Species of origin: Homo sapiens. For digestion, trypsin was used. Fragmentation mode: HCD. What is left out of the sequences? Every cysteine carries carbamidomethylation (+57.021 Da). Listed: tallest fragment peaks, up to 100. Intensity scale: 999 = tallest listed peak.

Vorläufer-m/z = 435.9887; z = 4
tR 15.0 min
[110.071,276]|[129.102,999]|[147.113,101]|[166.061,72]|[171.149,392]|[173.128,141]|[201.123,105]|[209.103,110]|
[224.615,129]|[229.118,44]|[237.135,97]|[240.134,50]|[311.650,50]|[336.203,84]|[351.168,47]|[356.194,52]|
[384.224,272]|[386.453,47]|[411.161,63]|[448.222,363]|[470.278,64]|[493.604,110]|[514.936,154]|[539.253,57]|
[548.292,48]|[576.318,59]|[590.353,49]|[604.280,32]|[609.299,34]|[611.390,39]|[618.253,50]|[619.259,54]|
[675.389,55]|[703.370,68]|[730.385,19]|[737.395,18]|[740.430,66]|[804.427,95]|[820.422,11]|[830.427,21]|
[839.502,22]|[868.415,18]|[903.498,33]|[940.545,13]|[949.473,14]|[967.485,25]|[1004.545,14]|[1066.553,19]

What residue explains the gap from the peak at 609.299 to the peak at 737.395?
Gap 128.096: lysine (K), residue mass 128.095.

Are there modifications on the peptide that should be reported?
Yes. On the peptide: oxidation on M15.

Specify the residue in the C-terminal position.
K, lysine.

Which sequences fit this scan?
VVHASDKTVEVKPGM(+15.99)K - 99%

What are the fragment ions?
110.071 -> imm(H), 129.102 -> y1-H2O+, 147.113 -> y1+, 171.149 -> a2+, 173.128 -> internal-TV-CO, 201.123 -> internal-TV, 209.103 -> internal-HA, 224.615 -> y4++, 229.118 -> internal-VE, 237.135 -> internal-VH, 336.203 -> b3+, 351.168 -> y3+, 384.224 -> y4-CH4SO+, 386.453 -> y14++++, 411.161 -> internal-HASD, 448.222 -> y4+, 514.936 -> y14+++, 576.318 -> y5+, 609.299 -> b6+, 611.390 -> y6-CH4SO+, 675.389 -> y6+, 703.370 -> y13++, 737.395 -> b7+, 740.430 -> y7-CH4SO+, 804.427 -> y7+, 839.502 -> y8-CH4SO+, 903.498 -> y8+, 940.545 -> y9-CH4SO+, 1004.545 -> y9+, 1066.553 -> b10+